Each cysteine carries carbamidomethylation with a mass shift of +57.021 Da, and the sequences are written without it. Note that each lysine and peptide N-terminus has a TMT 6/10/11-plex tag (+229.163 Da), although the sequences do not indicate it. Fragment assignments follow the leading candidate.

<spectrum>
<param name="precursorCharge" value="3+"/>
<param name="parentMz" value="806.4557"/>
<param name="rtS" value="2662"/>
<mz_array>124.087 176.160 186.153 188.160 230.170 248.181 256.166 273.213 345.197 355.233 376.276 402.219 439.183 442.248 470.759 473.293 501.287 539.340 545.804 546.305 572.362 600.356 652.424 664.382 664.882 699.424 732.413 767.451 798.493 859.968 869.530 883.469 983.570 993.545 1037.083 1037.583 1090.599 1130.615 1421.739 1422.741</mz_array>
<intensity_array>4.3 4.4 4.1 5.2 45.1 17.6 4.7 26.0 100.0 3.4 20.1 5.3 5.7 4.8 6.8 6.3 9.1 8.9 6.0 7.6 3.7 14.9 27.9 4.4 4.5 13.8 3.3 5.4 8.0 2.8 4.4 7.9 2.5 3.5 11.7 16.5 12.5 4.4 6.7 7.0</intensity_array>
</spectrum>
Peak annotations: 230.17 (whole tag); 256.17 (internal GVV); 345.20 (b1); 355.23 (internal GVVV); 376.28 (y1); 402.22 (b2); 439.18 (internal PPED); 473.29 (a3); 501.29 (b3); 539.34 (y2); 545.80 (y7^2+); 546.31 (y7^2+ M+1); 572.36 (a4); 600.36 (b4); 652.42 (y3); 664.38 (b11^2+); 664.88 (b11^2+ M+1); 699.42 (b5); 767.45 (y4); 798.49 (b6); 859.97 (y13^2+); 869.53 (b7); 883.47 (b15^2+); 993.55 (y6); 1037.08 (y17^2+); 1037.58 (y17^2+ M+1); 1090.60 (y7)
Candidates:
- N[+0.9840]GVVVVATSNRPPEDLYK (prob. 0.99)
Mods: deamidation on N1
Chemical formula: C102[13C]8H179N25[15N]2O33
Monoisotopic mass: 2416.3368 Da
Bond coverage: 13 of 17
Protein match: AFG1-like ATPase (Afg1l, Q3V384)
Protein positions: 236-253

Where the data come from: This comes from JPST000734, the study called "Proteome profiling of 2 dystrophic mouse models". organism=Mus musculus. Sample conditions: strain: C57BL/6 background; material: tibialis anterior muscle; health: mixed: healthy and Duchenne muscular dystrophy models; multiplexed genotypes: wild type, mdx, mdx52 (3 mice each); fraction: IEF fraction 42. Proteins were proteolysed with trypsin. Precursors were fragmented using HCD; instrument: Q Exactive.